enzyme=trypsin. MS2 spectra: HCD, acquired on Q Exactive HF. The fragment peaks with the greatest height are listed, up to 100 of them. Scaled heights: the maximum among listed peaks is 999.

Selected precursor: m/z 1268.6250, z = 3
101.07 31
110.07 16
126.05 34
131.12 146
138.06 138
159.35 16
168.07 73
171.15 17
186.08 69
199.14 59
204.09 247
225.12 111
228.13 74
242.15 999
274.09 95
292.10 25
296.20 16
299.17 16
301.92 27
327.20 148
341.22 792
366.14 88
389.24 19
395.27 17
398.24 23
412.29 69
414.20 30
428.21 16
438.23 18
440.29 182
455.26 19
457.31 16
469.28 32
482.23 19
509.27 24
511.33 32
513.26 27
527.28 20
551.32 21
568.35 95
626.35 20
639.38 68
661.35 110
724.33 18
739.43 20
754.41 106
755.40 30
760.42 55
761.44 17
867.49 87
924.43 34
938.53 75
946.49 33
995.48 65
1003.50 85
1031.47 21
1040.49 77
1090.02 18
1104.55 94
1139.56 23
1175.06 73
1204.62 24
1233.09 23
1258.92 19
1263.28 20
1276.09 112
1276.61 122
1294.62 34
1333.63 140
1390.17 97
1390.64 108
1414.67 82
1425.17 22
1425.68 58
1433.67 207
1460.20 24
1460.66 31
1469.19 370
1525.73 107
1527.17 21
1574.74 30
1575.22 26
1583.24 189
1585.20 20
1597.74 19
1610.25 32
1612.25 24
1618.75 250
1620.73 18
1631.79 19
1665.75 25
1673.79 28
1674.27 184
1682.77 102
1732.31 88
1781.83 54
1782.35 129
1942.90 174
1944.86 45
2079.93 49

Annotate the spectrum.
| m/z | ion |
|---|---|
| 101.07 | immonium Q |
| 110.07 | immonium H |
| 171.15 | int. VV-CO |
| 199.14 | int. VV |
| 225.12 | b2-NH3 |
| 228.13 | int. QV |
| 242.15 | b2 |
| 299.17 | int. VQA |
| 327.20 | int. QVV |
| 341.22 | b3 |
| 389.24 | y3 |
| 398.24 | int. VVQA |
| 412.29 | a4 |
| 414.20 | int. VQAD |
| 428.21 | int. QADI |
| 440.29 | b4 |
| 551.32 | b5-NH3 |
| 568.35 | b5 |
| 639.38 | b6 |
| 661.35 | y6 |
| 754.41 | b7 |
| 760.42 | y7 |
| 867.49 | b8 |
| 938.53 | b9 |
| 946.49 | y9 |
| 1003.50 | y10 |
| 1031.47 | y19-H2O²⁺ |
| 1040.49 | y19²⁺ |
| 1090.02 | y20²⁺ |
| 1104.55 | y11 |
| 1139.56 | y21²⁺ |
| 1175.06 | y22²⁺ |
| 1276.09 | y24²⁺ |
| 1333.63 | y25²⁺ |
| 1390.17 | y26²⁺ |
| 1414.67 | y13 |
| 1425.17 | y27-NH3²⁺ |
| 1425.68 | y27-NH3²⁺ M+1 |
| 1433.67 | y27²⁺ |
| 1460.20 | y28-H2O²⁺ |
| 1460.66 | y28-NH3²⁺ |
| 1469.19 | y28²⁺ |
| 1525.73 | y29²⁺ |
| 1574.74 | y30-NH3²⁺ |
| 1583.24 | y30²⁺ |
| 1610.25 | y31-NH3²⁺ |
| 1618.75 | y31²⁺ |
| 1673.79 | y32-H2O²⁺ |
| 1674.27 | y32-NH3²⁺ |
| 1682.77 | y32²⁺ |
| 1732.31 | y33²⁺ |
| 1781.83 | y34²⁺ |
| 1942.90 | y18 |
| 2079.93 | y19 |

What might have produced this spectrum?
1. LQVVQADIASIDSDAVVHPTNTDFYTGGEVGNTLEK: very strong

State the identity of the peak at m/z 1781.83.
m/z 1781.83, ion y34²⁺, the last 34 residues (VVQADIASIDSDAVVHPTNTDFYTGGEVGNTLEK), charge 2+.

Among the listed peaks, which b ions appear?
b2, b3, b4, b5, b6, b7, b8 and b9.

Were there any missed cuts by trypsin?
No, none.